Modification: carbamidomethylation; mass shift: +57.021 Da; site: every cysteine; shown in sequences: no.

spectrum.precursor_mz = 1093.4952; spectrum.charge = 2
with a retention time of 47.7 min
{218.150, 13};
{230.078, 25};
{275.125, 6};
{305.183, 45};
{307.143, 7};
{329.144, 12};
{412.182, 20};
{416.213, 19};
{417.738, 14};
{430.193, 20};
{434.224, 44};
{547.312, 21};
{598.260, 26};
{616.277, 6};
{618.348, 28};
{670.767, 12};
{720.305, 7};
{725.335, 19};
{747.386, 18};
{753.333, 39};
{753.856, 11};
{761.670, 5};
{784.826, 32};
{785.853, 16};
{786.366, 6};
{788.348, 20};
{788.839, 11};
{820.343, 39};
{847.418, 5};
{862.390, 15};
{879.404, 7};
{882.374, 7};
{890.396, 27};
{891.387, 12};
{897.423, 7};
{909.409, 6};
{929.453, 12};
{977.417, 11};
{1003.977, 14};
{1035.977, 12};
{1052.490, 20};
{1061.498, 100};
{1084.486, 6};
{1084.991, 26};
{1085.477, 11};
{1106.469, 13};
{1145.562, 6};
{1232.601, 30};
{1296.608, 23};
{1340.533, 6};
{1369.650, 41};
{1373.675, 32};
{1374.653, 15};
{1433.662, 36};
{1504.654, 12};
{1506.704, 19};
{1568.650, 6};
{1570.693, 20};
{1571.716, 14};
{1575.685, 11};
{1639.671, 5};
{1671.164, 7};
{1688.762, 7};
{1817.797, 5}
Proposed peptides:
- DNVTWHHSESM[+15.9949]VEAIESAK | 0.99
Elemental formula: C92H140N26O34S; Explained intensity: 74%; Cleavages seen: 16 of 18; Species: Drosophila melanogaster; Precursor neutral mass: 2184.976 Da
Explained peaks:
* 1061.498 = precursor-CH4SO(2+)
* 305.183 = y3
* 434.224 = y4
* 820.343 = b14(2+)
* 753.333 = b6
* 1433.662 = y13
* 784.826 = b13(2+)
* 1232.601 = y12-CH4SO
* 618.348 = y6
* 890.396 = b7
* 1084.991 = precursor-NH3(2+)
* 598.260 = b5-H2O
* 230.078 = b2
* 1296.608 = y12
* 547.312 = y5
* 1570.693 = y14
* 412.182 = b4-H2O
* 430.193 = b4
* 725.335 = a6
* 416.213 = y4-H2O
* 747.386 = y7
* 785.853 = y14(2+)
* 862.390 = a7
* 1003.977 = y18-CH4SO(2+)
* 218.150 = y2
* 1106.469 = b9
* 1504.654 = b13-CH4SO
* 1035.977 = y18(2+)
* 670.767 = b11(2+)
* 329.144 = b3
* 1575.685 = b14-CH4SO
* 977.417 = b8
* 1688.762 = b15-CH4SO
* 720.305 = b12(2+)
* 1145.562 = y11-CH4SO
* 1340.533 = b11
* 1084.486 = precursor-H2O(2+)
* 275.125 = int HH
* 616.277 = b5
* 1568.650 = b13
* 1639.671 = b14

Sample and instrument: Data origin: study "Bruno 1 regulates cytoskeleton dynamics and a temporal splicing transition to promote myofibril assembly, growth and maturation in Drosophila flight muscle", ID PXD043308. Organism(s): Drosophila melanogaster. The protease here was trypsin. Mass spectrometer: Q Exactive HF. Fragmentation method: HCD.